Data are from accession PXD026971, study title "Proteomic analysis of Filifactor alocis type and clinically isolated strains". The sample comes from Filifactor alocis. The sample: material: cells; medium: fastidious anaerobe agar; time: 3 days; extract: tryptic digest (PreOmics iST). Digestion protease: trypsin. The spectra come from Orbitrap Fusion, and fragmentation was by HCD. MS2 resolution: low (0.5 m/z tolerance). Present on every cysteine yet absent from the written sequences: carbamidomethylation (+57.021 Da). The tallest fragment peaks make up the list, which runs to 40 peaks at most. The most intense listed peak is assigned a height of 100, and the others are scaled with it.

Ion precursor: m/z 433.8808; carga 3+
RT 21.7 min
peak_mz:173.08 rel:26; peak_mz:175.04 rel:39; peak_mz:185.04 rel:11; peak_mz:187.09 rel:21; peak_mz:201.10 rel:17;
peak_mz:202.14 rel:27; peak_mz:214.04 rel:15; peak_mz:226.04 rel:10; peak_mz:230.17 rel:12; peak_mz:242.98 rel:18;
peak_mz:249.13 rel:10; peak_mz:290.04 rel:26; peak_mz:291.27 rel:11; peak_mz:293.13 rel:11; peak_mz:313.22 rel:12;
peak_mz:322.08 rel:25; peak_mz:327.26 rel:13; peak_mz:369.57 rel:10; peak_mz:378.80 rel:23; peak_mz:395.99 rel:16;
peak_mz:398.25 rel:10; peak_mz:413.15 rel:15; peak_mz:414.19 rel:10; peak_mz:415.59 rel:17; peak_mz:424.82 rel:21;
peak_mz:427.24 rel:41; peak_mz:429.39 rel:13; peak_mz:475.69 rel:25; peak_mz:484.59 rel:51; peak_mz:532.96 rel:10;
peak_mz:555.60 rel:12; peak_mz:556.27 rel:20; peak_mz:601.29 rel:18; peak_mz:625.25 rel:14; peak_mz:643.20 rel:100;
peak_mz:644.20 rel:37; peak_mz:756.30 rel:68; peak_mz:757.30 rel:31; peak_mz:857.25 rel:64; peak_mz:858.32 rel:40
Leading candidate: LSNQTISEHDR
Match confidence: 0.99
Monoisotopic mass: 1298.6215 Da
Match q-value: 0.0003
Organism: Filifactor alocis
Peaks accounted for:
peak_mz:173.08 rel:26 assignment:a2; peak_mz:175.04 rel:39 assignment:y1; peak_mz:185.04 rel:11 assignment:?; peak_mz:187.09 rel:21 assignment:?; peak_mz:201.10 rel:17 assignment:b2;
peak_mz:202.14 rel:27 assignment:?; peak_mz:214.04 rel:15 assignment:y3++; peak_mz:226.04 rel:10 assignment:?; peak_mz:230.17 rel:12 assignment:?; peak_mz:242.98 rel:18 assignment:?;
peak_mz:249.13 rel:10 assignment:?; peak_mz:290.04 rel:26 assignment:y2; peak_mz:291.27 rel:11 assignment:?; peak_mz:293.13 rel:11 assignment:?; peak_mz:313.22 rel:12 assignment:y5-H2O++;
peak_mz:322.08 rel:25 assignment:y5++; peak_mz:327.26 rel:13 assignment:?; peak_mz:369.57 rel:10 assignment:?; peak_mz:378.80 rel:23 assignment:y6++; peak_mz:395.99 rel:16 assignment:?;
peak_mz:398.25 rel:10 assignment:?; peak_mz:413.15 rel:15 assignment:?; peak_mz:414.19 rel:10 assignment:?; peak_mz:415.59 rel:17 assignment:?; peak_mz:424.82 rel:21 assignment:?;
peak_mz:427.24 rel:41 assignment:y3; peak_mz:429.39 rel:13 assignment:y7++; peak_mz:475.69 rel:25 assignment:?; peak_mz:484.59 rel:51 assignment:?; peak_mz:532.96 rel:10 assignment:?;
peak_mz:555.60 rel:12 assignment:?; peak_mz:556.27 rel:20 assignment:y4; peak_mz:601.29 rel:18 assignment:?; peak_mz:625.25 rel:14 assignment:y5-H2O; peak_mz:643.20 rel:100 assignment:y5;
peak_mz:644.20 rel:37 assignment:y5 13C; peak_mz:756.30 rel:68 assignment:y6; peak_mz:757.30 rel:31 assignment:y6 13C; peak_mz:857.25 rel:64 assignment:y7; peak_mz:858.32 rel:40 assignment:y7 13C